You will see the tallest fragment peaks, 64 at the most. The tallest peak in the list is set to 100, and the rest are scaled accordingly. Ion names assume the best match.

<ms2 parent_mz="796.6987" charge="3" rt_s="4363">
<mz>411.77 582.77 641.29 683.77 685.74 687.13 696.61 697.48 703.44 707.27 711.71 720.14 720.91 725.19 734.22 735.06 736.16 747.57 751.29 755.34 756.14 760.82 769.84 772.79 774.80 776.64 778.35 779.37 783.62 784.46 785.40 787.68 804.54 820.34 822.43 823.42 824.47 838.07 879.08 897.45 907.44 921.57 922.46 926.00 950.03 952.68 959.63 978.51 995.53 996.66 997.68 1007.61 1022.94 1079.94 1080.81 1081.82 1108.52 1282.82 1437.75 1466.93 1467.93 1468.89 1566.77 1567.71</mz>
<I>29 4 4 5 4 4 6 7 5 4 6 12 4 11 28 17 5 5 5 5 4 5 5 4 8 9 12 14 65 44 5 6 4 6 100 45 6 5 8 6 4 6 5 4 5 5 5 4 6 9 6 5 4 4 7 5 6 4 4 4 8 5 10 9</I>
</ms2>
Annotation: 822.43 y7; 411.77 y7++; 921.57 y8 +V; 582.77 y10++ +GW; 897.45 b8; 996.66 b9 +V; 734.22 b13++; 1566.77 b14 +V; 783.62 b14++; 804.54 y7-H2O; 978.51 b9-H2O; 774.80 b14-H2O++; 725.19 y6 or b13-H2O++; 823.42 y7 M+1; 1567.71 b14 M+1
Interpretation: FAETDN[Deamidated]AFVIDGWVPSDQYGR 70% / something unlisted 30%
Measured neutral mass: 2387.074 Da

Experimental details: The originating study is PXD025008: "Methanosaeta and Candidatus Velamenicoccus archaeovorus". Sample details: run type: fraction series; organism: Methanosaeta and Candidatus Velamenicoccus archaeovorus (enrichment culture); material: cells; medium: methanogenic medium with limonene as carbon source; fraction: gel slice 01. enzyme=trypsin. Measured on LTQ Orbitrap Velos (CID). Fragment m/z values are accurate only to about 0.5.